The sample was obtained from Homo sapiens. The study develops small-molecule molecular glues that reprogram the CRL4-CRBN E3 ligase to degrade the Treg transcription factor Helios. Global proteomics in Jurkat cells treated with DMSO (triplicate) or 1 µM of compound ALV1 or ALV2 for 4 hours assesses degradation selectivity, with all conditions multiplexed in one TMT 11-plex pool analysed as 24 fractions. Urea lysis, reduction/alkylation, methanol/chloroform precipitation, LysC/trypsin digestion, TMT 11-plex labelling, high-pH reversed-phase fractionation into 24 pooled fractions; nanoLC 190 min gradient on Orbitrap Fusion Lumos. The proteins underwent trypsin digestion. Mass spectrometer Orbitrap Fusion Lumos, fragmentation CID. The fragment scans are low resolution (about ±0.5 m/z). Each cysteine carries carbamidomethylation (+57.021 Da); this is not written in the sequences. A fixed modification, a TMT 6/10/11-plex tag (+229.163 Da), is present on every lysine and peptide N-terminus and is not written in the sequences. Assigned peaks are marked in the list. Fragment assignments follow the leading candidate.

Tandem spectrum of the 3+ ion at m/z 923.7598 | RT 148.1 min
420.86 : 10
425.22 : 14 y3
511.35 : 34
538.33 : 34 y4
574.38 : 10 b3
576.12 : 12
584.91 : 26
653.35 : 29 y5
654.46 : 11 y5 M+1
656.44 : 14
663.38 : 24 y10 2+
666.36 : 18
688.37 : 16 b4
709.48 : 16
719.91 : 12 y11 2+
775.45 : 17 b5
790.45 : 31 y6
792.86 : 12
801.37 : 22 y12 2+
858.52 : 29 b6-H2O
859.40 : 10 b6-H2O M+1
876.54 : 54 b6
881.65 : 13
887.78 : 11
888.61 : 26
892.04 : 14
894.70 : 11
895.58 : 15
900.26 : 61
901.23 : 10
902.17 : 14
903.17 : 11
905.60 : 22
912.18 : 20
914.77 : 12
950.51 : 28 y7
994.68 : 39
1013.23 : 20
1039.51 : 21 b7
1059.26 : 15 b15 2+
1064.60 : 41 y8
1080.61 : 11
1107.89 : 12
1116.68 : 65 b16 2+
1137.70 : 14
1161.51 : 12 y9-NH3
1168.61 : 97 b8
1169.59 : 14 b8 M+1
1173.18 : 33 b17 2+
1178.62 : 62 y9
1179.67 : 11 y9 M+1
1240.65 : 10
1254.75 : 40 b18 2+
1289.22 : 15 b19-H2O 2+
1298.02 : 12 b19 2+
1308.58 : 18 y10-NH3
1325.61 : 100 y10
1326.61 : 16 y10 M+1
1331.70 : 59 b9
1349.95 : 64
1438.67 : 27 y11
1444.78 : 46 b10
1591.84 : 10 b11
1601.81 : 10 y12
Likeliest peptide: ACLNSTYEYIFNNCHDLYSR - 0.99
Modifications: only the fixed ones; Formula: C118[13C]4H178N31[15N]O38S2; Calculated mass: 2768.2526 Da; Precursor error: +1.8 ppm; Cleavages seen: 17 of 19; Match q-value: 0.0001; Order not fixed by the main ion series: A1-L3